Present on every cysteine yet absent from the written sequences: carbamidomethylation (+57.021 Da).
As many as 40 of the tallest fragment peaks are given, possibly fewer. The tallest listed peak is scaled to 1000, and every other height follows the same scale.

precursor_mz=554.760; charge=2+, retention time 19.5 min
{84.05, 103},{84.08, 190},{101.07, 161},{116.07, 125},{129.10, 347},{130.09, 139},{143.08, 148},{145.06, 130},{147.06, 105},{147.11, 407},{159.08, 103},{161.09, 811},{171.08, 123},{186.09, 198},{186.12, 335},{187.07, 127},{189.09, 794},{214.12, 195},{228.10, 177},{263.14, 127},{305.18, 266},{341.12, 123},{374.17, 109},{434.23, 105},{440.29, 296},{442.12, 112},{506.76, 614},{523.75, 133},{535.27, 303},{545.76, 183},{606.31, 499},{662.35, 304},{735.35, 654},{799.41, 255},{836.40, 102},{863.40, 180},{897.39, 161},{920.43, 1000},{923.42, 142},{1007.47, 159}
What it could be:
  TSGQEATESAK [0.99]
Modifications: none; Formula: C43H73N13O21; Intensity explained: 68%; Bonds covered: 9 of 10; From protein: Protein Shroom4 (SHROOM4, Q9ULL8); Location: 1244-1254; Species: Homo sapiens; Order taken from the database: S9-A10
Assigned peaks:
{84.05, 103} "Imm-E-18",{84.08, 190} "Imm-K-17",{101.07, 161} "Imm-Q",{116.07, 125} "unknown",{129.10, 347} "y1-18",{130.09, 139} "y1-17",{143.08, 148} "unknown",{145.06, 130} "SG internal",{147.06, 105} "unknown",{147.11, 407} "y1",{159.08, 103} "SA internal",{161.09, 811} "a2",{171.08, 123} "b2-18",{186.09, 198} "GQ internal",{186.12, 335} "unknown",{187.07, 127} "unknown",{189.09, 794} "b2",{214.12, 195} "unknown",{228.10, 177} "b3-18",{263.14, 127} "unknown",{305.18, 266} "y3",{341.12, 123} "unknown",{374.17, 109} "b4",{434.23, 105} "y4",{440.29, 296} "unknown",{442.12, 112} "unknown",{506.76, 614} "unknown",{523.75, 133} "unknown",{535.27, 303} "y5",{545.76, 183} "precursor-18(2+)",{606.31, 499} "y6",{662.35, 304} "unknown",{735.35, 654} "y7",{799.41, 255} "unknown",{836.40, 102} "unknown",{863.40, 180} "y8",{897.39, 161} "unknown",{920.43, 1000} "y9",{923.42, 142} "unknown",{1007.47, 159} "y10"

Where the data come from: Sample species: Homo sapiens. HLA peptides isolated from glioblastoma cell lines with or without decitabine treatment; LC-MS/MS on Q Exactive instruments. Sample details: material: glioblastoma cell line cells. Spectra were acquired by HCD fragmentation.